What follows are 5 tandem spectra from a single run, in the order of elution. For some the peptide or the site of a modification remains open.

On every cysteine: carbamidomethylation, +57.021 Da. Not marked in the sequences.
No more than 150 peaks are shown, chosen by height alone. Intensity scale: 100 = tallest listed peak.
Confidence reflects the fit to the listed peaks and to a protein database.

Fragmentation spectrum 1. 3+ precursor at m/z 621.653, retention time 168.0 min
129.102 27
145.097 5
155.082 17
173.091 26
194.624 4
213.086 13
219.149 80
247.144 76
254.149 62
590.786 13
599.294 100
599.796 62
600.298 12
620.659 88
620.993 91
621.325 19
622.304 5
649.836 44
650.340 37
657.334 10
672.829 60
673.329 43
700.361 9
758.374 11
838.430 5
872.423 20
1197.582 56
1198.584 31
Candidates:
1. ATVFVFPDLNTGNTTHK selected as M+1 - 90%
Fragment assignments:
129.10  y1-H2O
145.10  a2
155.08  b2-H2O
173.09  b2
213.09  internal-PD
219.15  internal-VF-CO
247.14  internal-VF
254.15  b3-H2O
590.79  y11-NH3^2
599.29  y11^2
599.80  y11^2 iso1
600.30  y11^2 iso2
657.33  y6
672.83  y12^2
673.33  y12^2 iso1
758.37  y7
872.42  y8
1197.58  y11
1198.58  y11 iso1

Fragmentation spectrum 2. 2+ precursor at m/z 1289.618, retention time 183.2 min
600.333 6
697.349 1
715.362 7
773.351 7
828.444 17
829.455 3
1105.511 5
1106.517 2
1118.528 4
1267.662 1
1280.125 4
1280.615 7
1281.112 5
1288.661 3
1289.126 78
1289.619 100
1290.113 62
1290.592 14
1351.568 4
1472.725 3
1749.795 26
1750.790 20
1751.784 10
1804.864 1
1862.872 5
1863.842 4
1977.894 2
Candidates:
1. KVDEKDLPTTVMDFANPEWEGR selected as M+1 - 90%
Fragment assignments:
600.33  b5
697.35  b6-H2O
715.36  b6
773.35  y6
828.44  b7
829.46  b7 iso1
1105.51  y9
1106.52  y9 iso1
1351.57  y11
1472.73  b13
1749.80  y15
1750.79  y15 iso1
1751.78  y15 iso2
1804.86  b16
1862.87  y16
1977.89  y17

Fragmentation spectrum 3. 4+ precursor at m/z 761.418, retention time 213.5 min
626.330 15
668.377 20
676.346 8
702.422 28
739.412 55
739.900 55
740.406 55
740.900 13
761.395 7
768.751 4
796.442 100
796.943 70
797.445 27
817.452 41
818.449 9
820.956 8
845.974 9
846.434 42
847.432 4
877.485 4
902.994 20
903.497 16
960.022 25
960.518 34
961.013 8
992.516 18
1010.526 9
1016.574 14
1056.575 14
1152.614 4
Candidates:
1. IPAPAAFAPSSLNNVLGEYLAKN[Deamidated]GKTQLR selected as M+1 - 80%
Fragment assignments:
668.38  b7
702.42  y6
739.41  b8
739.90  y13^2
740.41  y13^2 iso1
796.44  y14^2
796.94  y14^2 iso1
797.45  y14^2 iso2
817.45  y7
818.45  y7 iso1
845.97  y15^2
902.99  y16^2
903.50  y16^2 iso1
960.02  y17^2
960.52  y17^2 iso1
961.01  y17^2 iso2
992.52  b11-H2O
1010.53  b11
1016.57  y9

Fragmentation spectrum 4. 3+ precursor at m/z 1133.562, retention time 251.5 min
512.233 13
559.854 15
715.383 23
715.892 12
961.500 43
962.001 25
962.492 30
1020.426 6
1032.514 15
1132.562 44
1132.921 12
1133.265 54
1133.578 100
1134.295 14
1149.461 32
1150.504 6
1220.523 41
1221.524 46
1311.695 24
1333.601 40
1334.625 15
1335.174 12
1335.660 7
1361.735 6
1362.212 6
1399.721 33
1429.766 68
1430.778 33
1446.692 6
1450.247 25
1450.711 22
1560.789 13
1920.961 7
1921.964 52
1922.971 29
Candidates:
1. KLGQLFCDN[Deamidated]KASDILDMLLAECDEAGAEIR selected as M+2 - 25%
2. KLGQLFCDNKASDILDMLLAECDEAGAEIR selected as M+3 - 15%
3. KLGQLFCDNKASDILDMLLAECDEAGAELR selected as M+3 - 15%
4. KLGQ[Deamidated]LFCDNKASDILDMLLAECDEAGAEIR selected as M+2 - 5%
Fragment assignments, assuming the first:
1032.51  b18^2
1220.52  y11
1221.52  y11 iso1
1333.60  y12
1446.69  y13

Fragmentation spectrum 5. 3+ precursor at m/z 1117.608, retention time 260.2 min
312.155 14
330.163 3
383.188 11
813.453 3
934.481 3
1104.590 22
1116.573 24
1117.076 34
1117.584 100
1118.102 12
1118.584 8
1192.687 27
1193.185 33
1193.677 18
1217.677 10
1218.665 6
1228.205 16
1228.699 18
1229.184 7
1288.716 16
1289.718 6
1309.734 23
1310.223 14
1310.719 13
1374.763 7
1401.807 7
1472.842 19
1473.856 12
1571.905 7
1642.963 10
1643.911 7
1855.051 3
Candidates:
1. DLTATTEYAPFWVIVAVALALGLGTMVGWKR selected as M+1 - 90%
Fragment assignments:
312.16  b3-H2O
330.16  b3
383.19  b4-H2O
813.45  y16-NH3^2
934.48  y8
1104.59  y10
1192.69  y22^2
1193.19  y22^2 iso1
1193.68  y22^2 iso2
1217.68  y11
1228.21  y23^2
1228.70  y23^2 iso1
1288.72  y12
1289.72  y12 iso1
1309.73  y24^2
1401.81  y13
1472.84  y14
1473.86  y14 iso1
1571.91  y15
1642.96  y16

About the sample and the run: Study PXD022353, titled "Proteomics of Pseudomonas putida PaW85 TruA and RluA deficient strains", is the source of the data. Derived from Pseudomonas putida KT2440. Sample details: strain: PaW85 (KT2440 isogenic); material: whole cells; genotype: rluA deletion; medium: M9 glucose + casamino acids; time: mid-log phase. The peptides come from proteins digested with trypsin. Run on LTQ Orbitrap XL.